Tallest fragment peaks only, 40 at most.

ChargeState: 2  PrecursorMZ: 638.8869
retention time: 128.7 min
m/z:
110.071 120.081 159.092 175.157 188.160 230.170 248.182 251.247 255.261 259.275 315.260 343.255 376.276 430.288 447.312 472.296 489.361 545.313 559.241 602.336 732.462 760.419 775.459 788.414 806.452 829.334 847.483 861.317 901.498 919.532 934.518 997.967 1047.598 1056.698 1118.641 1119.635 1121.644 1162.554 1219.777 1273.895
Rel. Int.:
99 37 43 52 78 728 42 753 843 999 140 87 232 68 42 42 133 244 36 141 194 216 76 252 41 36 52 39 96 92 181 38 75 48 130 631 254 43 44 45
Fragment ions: 376.276 y1 +K(tmt), 489.361 y2 +I, 732.462 y4 +GW, 847.483 y5 +D, 934.518 y6 +S, 343.255 b1 +(tmt)-I, 430.288 b2 +S, 545.313 b3 +D, 602.336 b4 +G, 788.414 b5 +W, 901.498 b6 +I, 315.260 a1, 760.419 a5, 159.092 Imm-W, 230.170 intact tag
Best match: (tmt)-ISDGWIK(tmt)
Match confidence: 0.99
Not ruled out: none found
Molecular formula: C54[13C]8H99N11[15N]2O15; Matched intensity: 38%; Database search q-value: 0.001; Source protein: Uncharacterized protein (MGAL_10B092279B, A0A8B6EY31); Taxon: Mytilus galloprovincialis

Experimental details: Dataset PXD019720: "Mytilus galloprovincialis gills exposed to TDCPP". The sample was sourced from Mytilus galloprovincialis. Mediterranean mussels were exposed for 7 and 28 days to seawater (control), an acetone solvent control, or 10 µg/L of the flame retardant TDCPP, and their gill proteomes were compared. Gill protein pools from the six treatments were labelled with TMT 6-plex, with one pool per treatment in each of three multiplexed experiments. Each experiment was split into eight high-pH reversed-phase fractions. Sample conditions: run type: fraction series; material: gills; mixed conditions: control, solvent control (acetone) and TDCPP 10 µg/L at 7 and 28 days; extract: high pH reversed-phase peptide fraction; fraction: fraction 6. Digestion was done with trypsin. The data come from LTQ Orbitrap Elite.